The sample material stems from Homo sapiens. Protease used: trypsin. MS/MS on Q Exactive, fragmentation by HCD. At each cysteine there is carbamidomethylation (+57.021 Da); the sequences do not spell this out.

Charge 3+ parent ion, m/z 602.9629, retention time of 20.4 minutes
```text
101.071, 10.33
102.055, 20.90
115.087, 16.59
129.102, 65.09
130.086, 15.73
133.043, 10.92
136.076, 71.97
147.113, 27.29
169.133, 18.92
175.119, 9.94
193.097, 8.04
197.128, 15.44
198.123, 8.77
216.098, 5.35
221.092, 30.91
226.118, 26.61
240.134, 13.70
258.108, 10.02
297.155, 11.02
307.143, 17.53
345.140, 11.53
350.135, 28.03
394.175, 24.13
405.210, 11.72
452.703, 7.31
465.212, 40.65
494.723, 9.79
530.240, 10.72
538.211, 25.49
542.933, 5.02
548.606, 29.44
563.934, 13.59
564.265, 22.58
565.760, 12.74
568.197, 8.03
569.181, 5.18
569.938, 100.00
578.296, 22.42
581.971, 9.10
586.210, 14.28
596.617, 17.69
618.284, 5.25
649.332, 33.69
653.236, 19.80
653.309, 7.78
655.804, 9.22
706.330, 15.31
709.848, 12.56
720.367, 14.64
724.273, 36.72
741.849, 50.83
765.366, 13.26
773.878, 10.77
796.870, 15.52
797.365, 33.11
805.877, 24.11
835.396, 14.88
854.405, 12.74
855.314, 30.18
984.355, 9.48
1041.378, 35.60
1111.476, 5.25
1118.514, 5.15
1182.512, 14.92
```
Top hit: VPQATKAEM[+15.9949]DAAIASCK, 99%
Modified residues: oxidation on M9
Elemental formula: C74H127N21O27S2
Error: +0.9 ppm
Intensity explained: 54%
Backbone bonds with an ion: 15 of 16
Protein match: Methylmalonate-semialdehyde/malonate-semialdehyde dehydrogenase [acylating], mitochondrial (ALDH6A1, Q02252)
Position in protein: 71-87
Taxon: Homo sapiens
Order taken from the database: E8-M9
Identified fragments:
y1 +K 147.113
y2 +C 307.143
y3 +S 394.175
y4 +A 465.212
y5 +I 578.296
y6 +A 649.332
y7 +A 720.367
y8 +D 835.396
y10 +EM[+15.9949] 1111.476
y11 +A 1182.512
y12 2+ +K 655.804
y13 2+ +T 706.330
y14 2+ +A 741.849
y15 2+ +Q 805.877
y16 2+ +P 854.405
y16 3+ 569.938
b2 +VP 197.128
y1-H2O 129.102
y1-NH3 130.086
y11-CH4SO 1118.514
y14-CH4SO 2+ 709.848
y15-CH4SO 2+ 773.878
y15-H2O 2+ 796.870
y15-NH3 2+ 797.365
a2 169.133
internal-DAA 258.108
internal-PQA 297.155
Q immonium 101.071
E immonium 102.055
C(cam) immonium 133.043